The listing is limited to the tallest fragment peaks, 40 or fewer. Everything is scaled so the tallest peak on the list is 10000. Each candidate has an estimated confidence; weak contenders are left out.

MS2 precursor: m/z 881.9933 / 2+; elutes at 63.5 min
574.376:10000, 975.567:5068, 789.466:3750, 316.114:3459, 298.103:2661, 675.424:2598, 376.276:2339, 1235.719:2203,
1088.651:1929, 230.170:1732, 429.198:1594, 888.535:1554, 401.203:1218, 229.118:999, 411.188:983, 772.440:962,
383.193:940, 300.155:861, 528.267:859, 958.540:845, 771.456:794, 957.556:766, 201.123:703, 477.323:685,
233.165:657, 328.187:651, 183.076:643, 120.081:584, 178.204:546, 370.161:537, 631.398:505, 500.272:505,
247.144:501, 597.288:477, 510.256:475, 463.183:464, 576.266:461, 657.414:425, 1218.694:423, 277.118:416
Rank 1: EADLVFISVNTPTK(tmt), secure, 99%
Chemical formula: C77[13C]4H132N17[15N]O25
Error: +0.3 ppm
Backbone bonds with an ion: 11 of 13
Species: Mus musculus
Measured neutral mass: 1761.972 Da
Residues whose order the peaks leave open: E1-D3
Interpreted peaks:
- y3, 574.376
- y7, 975.567
- y5, 789.466
- b3, 316.114
- b3-H2O, 298.103
- y4, 675.424
- y1, 376.276
- y9, 1235.719
- y8, 1088.651
- intact tag, 230.170
- b4, 429.198
- y6, 888.535
- a4, 401.203
- int(DL), 229.118
- b4-H2O, 411.188
- y5-NH3, 772.440
- int(ADL), 300.155
- b5, 528.267
- y7-NH3, 958.540
- y5-H2O, 771.456
- y7-H2O, 957.556
- int(IS), 201.123
- y2, 477.323
- int(DLV), 328.187
- b2-H2O, 183.076
- imm F, 120.081
- a5, 500.272
- int(VF), 247.144
- b5-H2O, 510.256
- y4-H2O, 657.414
- y9-NH3, 1218.694

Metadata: Sampled organism(s): Mus musculus. Experimental condition: run type: fraction series; material: liver; genotype: Hlcs floxed; time: 24 h fasted; tmt mix: eGFP-injected control and iCre-injected Hlcs liver knockout; fraction: 13. Proteolysis: trypsin. Fragment spectra were generated by HCD and measured on Orbitrap Fusion Lumos.